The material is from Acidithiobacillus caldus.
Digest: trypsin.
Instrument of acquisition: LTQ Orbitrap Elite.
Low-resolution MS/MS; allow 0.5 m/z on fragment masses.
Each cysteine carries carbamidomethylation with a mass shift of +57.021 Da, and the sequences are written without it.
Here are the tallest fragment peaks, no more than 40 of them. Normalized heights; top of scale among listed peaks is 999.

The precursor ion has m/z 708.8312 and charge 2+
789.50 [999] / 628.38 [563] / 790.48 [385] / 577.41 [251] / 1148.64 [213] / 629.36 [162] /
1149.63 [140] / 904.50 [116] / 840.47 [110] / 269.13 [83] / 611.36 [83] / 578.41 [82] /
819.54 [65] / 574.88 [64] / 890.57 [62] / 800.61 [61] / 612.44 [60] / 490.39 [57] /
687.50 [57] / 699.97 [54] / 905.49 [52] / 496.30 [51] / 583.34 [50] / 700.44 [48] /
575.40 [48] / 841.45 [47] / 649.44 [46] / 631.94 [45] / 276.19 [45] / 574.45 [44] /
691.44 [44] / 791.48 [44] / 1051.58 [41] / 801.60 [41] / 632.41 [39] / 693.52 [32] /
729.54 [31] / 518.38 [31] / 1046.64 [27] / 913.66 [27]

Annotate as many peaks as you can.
{"b(3)": 269.13, "y(4)": 490.39, "b(5)-NH3": 496.30, "y(10)^2+": 574.88, "y(5)": 577.41, "y(5) isotope": 578.41, "b(6)-NH3": 611.36, "b(6)": 628.38, "b(6) isotope": 629.36, "y(11)^2+": 631.94, "parent-H2O^2+": 699.97, "y(7)": 789.50, "y(7) isotope": 790.48, "b(8)": 840.47, "b(8) isotope": 841.45, "y(8)": 904.50, "y(8) isotope": 905.49, "y(9)": 1051.58, "y(10)": 1148.64, "y(10) isotope": 1149.63}

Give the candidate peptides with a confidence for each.
PGNPFDPDSPFAR
Confidence: 99%
Alternative assignments: nothing close

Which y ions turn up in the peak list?
y4, y5, y7, y8, y9, y10 and y11.